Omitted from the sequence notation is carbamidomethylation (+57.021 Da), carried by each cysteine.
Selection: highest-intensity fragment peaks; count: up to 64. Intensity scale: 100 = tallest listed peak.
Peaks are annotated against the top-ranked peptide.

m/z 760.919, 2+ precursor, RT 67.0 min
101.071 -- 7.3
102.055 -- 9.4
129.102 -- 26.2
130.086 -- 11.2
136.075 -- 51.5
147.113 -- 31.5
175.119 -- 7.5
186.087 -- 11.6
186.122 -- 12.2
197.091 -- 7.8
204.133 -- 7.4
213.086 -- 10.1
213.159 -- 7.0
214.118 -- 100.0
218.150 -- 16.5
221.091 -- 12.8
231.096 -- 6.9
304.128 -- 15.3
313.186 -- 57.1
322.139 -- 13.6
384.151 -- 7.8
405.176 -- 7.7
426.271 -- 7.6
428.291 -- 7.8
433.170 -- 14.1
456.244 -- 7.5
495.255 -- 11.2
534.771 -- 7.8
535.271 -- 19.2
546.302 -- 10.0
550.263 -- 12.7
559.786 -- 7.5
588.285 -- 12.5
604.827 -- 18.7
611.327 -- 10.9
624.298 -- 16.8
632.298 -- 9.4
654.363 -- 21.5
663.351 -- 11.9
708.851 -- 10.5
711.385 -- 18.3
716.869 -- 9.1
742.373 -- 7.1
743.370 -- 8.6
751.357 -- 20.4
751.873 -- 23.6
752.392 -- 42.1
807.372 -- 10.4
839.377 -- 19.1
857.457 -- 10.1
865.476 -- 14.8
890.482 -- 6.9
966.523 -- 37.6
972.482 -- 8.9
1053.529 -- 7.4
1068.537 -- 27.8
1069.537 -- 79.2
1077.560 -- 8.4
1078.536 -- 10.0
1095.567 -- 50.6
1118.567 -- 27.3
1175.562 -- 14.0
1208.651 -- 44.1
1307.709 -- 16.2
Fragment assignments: y1 at 147.113; y2 at 218.150; y4 at 495.255; y5 at 624.298; y6 at 752.392; y7 at 865.476; y8 at 966.523; y9 at 1095.567; y10 at 1208.651; y10(2+) at 604.827; y11 at 1307.709; y11(2+) at 654.363; y12(2+) at 711.385; b2 at 214.118; b3 at 313.186; b4 at 426.271; y1-18 at 129.102; y1-17 at 130.086; y9-18 at 1077.560; y9-17 at 1078.536; b2-17 at 197.091; a2 at 186.122; NA internal at 186.087; ET-18 internal at 213.086; VL internal at 213.159; ET internal at 231.096; NVLE internal at 456.244; Imm-E at 102.055; Imm-Y at 136.075
Putative IDs: {"VNVLETLKEYNAK": "99%"}
Modified residues: none; Formula: C68H113N17O22; Cleavages seen: 11 of 12; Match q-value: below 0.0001; Taxon: Bacteroides intestinalis; Residues the ladder does not order: Y10-N11

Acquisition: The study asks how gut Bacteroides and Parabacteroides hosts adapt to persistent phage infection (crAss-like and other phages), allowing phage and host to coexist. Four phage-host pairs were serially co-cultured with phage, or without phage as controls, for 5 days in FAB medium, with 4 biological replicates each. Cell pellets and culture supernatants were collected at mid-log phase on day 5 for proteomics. Enzymatic digestion was performed using trypsin. Setup: Orbitrap Exploris 480, HCD.